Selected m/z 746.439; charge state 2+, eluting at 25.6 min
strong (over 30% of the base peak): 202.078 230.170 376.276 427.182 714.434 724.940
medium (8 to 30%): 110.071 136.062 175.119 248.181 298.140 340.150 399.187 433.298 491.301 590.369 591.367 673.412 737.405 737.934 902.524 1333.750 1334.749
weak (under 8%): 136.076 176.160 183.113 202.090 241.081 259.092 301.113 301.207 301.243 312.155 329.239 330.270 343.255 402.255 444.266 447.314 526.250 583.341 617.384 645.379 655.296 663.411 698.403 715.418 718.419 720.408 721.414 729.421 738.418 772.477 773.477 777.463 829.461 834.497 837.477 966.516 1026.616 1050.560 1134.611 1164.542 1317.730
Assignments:
175.12  y1 +R
663.41  y5
777.46  y6 +N
1134.61  y9 +IED
715.42  b4
829.46  b5 +N
330.27  a1
737.93  prec-NH3(2+)
136.08  imm. Y
230.17  intact tag
Likeliest peptide: K[TMT6plex]IEDNYVILR (prob. 45%); else [TMT6plex]-KIEDNYVILR (prob. 5%); else other (prob. 50%)
Neutral mass: 1490.863 Da

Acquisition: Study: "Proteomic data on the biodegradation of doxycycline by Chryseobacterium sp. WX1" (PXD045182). Taxon: Chryseobacterium sp. P567. Sample details: strain: WX1; material: cells; time: 24 h; medium: doxycycline degradation medium. The digesting enzyme was trypsin. MS/MS on Orbitrap Exploris 480, fragmentation by HCD.